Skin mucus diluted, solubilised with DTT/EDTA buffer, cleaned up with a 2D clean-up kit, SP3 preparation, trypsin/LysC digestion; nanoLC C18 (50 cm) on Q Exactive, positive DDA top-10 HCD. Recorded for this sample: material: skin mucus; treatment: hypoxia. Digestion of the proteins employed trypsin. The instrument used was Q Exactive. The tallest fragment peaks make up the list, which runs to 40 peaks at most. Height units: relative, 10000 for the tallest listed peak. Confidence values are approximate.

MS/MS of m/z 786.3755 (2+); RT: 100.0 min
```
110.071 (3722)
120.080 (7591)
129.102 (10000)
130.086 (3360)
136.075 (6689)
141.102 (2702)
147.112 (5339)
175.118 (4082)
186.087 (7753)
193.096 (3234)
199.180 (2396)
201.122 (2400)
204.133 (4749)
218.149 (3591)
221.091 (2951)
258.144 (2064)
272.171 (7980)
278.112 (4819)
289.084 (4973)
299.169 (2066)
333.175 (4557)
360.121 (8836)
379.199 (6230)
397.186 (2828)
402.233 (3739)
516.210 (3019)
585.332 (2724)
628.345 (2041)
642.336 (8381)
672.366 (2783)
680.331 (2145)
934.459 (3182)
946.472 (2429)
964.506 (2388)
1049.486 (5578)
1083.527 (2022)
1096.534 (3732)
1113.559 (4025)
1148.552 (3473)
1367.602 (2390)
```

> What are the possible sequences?
- [Acetyl]-MDAVGALDEAERPR - 0.99

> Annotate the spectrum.
175.118: y1
272.171: y2
628.345: y5
1113.559: y10
642.336: y12++
289.084: b2
360.121: b3
516.210: b5
1096.534: y10-NH3
299.169: int(AVGA)

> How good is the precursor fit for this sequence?
Calculation gives m/z 786.3778, hence an error of -2.9 ppm.

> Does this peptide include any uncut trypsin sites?
No.

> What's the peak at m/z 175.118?
m/z 175.118 = y1; the last residue (R), charge 1+.

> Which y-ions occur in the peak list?
y1, y2, y5, y10 and y12.